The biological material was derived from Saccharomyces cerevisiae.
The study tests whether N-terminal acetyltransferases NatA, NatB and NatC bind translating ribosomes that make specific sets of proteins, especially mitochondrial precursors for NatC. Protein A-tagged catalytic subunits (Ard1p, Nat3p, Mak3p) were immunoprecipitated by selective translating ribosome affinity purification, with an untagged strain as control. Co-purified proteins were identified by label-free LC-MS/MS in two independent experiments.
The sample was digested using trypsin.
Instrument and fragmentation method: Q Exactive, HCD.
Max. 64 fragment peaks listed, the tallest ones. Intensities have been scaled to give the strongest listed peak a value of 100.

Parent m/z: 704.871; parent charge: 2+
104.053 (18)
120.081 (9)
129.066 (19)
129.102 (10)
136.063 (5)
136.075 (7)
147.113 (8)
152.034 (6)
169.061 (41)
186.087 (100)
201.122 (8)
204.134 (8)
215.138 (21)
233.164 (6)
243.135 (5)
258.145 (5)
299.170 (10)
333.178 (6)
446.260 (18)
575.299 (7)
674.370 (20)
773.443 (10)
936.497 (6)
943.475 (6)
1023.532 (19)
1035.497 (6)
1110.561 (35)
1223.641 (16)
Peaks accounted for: 147.113: y1 +K, 204.134: y2 +G, 333.178: y3 +E, 446.260: y4 +L, 575.299: y5 +E, 674.370: y6 +V, 773.443: y7 +V, 936.497: y8 +Y, 1023.532: y9 +S, 1110.561: y10 +S, 1223.641: y11 +L, 186.087: b2 +GQ, 299.170: b3 +L, 129.102: y1-H2O, 169.061: b2-NH3, 201.122: internal LS, 215.138: internal EL-CO, 243.135: internal EL, 136.075: imm Y
Top candidate: GQLSSYVVELEGK (99%)
PTMs: none; Chemical formula: C62H101N15O22; Calculated monoisotopic mass: 1407.7246 Da; Explained intensity: 82%; Backbone bonds with an ion: 11 of 12; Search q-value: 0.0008; From protein: Clustered mitochondria protein 1 (CLU1, Q03690); Protein positions: 1130-1142; Species: Saccharomyces cerevisiae; Termini: one end was not made by the enzyme